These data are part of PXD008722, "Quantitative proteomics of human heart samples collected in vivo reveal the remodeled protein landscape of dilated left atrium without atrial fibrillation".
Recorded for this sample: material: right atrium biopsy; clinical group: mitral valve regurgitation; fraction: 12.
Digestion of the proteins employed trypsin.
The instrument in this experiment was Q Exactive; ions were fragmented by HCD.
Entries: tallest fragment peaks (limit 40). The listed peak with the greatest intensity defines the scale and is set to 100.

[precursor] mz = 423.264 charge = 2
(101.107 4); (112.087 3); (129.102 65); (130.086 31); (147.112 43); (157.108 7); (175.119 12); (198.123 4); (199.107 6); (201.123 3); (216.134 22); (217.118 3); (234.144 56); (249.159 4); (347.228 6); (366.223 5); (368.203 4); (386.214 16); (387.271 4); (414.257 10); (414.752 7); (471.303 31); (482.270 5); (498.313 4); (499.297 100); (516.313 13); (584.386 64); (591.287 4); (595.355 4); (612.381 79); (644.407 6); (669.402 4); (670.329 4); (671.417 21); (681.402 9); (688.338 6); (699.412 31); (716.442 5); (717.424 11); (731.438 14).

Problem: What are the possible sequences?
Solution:
* RAASLLSK - 0.99

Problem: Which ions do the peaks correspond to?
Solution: 147.11 is y1; 234.14 is y2; 347.23 is y3; 386.21 is b4; 499.30 is b5; 612.38 is b6; 699.41 is b7; 129.10 is y1-18; 130.09 is y1-17; 216.13 is y2-18; 217.12 is y2-17; 368.20 is b4-18; 482.27 is b5-17; 595.36 is b6-17; 681.40 is b7-18; 471.30 is a5; 584.39 is a6; 671.42 is a7; 414.26 is p-18^2; 414.75 is p-17^2; 201.12 is internal-SL; 101.11 is immonium K; 112.09 is immonium R-17

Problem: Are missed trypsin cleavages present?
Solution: 1 in total, after R1.

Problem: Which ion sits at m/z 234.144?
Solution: The signal at m/z 234.144 corresponds to y2, namely the last 2 residues (SK), charge 1+.

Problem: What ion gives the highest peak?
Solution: The peak at m/z 499.297 is the ion b5, which here means the first 5 residues (RAASL), charge 1+.

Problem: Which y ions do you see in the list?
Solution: y1, y2 and y3.